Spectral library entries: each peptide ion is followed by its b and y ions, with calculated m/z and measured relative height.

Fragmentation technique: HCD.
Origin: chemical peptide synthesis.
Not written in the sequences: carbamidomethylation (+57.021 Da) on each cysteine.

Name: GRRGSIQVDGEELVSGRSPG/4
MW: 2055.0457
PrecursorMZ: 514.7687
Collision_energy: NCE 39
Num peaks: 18
173.09 37 y2
260.12 5 y3
280.64 3 y6++
330.18 2 y7++
378.22 8 b7++
416.23 3 y4
427.75 5 b8++
473.25 21 y5
485.26 74 b9++
513.78 13 b10++
514.28 44 b5
560.28 97 y6
578.30 50 b11++
642.82 100 b12++
659.35 28 y7
699.36 14 b13++
772.43 3 y8
1026.54 3 b10

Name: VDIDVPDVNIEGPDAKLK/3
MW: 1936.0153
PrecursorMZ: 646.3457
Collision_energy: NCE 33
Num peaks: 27
147.11 11 y1
215.10 70 b2
260.20 19 y2
328.19 14 b3
336.21 2 y6++
364.72 3 y7++
388.29 10 y3
443.21 40 b4
459.33 21 y4
542.28 17 b5
574.36 3 y5
592.34 10 y11++
639.33 2 b6
649.85 5 y12++
671.41 17 y6
698.38 100 y13++
728.43 70 y7
747.91 14 y14++
754.36 3 b7
805.43 6 y15++
857.47 57 y8
967.47 3 b9
970.56 22 y9
1084.60 38 y10
1183.67 11 y11
1298.70 7 y12
1395.75 35 y13

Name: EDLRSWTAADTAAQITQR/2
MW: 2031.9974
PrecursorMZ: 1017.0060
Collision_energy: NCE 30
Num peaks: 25
175.12 3 y1
245.08 1 b2
303.18 1 y2
404.23 1 y3
514.26 2 b4
517.31 1 y4
601.29 1 b5
645.37 1 y5
716.40 1 y6
758.85 1 b14++
787.44 1 y7
838.43 1 y15++
888.49 13 y8
894.97 100 y16++
952.48 4 y17++
1003.52 2 y9
1030.50 1 b9
1074.55 2 y10
1145.52 9 b10
1246.64 2 y12
1388.64 1 b13
1432.72 1 y13
1519.75 2 y14
1629.79 1 b15
1858.89 1 b17

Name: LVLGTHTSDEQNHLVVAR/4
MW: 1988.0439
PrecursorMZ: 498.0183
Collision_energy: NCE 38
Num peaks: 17
175.12 66 y1
213.16 50 b2
246.16 17 y2
345.22 42 y3
347.72 23 y6++
404.74 9 y7++
444.29 100 y4
502.59 24 y13+++
533.29 11 y9++
555.28 8 y15+++
557.38 94 y5
590.81 14 y10++
634.32 27 y11++
684.85 41 y12++
694.44 36 y6
808.48 21 y7
809.45 12 b8

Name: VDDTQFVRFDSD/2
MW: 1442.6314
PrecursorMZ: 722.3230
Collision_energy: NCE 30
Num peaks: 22
134.04 7 y1
215.10 41 b2
221.08 28 y2
330.13 32 b3
336.10 4 y3
431.18 20 b4
483.17 5 y4
507.24 2 y8++
559.24 10 b5
612.29 2 b10++
639.27 76 y5
706.30 9 b6
738.34 54 y6
805.37 3 b7
885.41 100 y7
961.47 16 b8
1013.47 38 y8
1108.54 4 b9
1114.52 24 y9
1223.57 14 b10
1229.54 36 y10
1344.57 27 y11

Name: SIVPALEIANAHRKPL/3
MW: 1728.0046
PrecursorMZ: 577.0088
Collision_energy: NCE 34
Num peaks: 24
132.10 4 y1
201.12 100 b2
229.15 30 y2
300.19 10 b3
325.71 1 y5++
357.25 7 y3
361.23 1 y6++
418.25 3 y7++
453.77 7 y8++
510.31 13 y9++
513.35 11 y4
574.83 14 y10++
631.37 33 y11++
650.41 15 y5
666.89 31 y12++
715.42 90 y13++
721.45 8 y6
764.95 21 y14++
835.49 16 y7
906.53 28 y8
1019.61 15 y9
1148.65 11 y10
1261.74 4 y11
1332.77 3 y12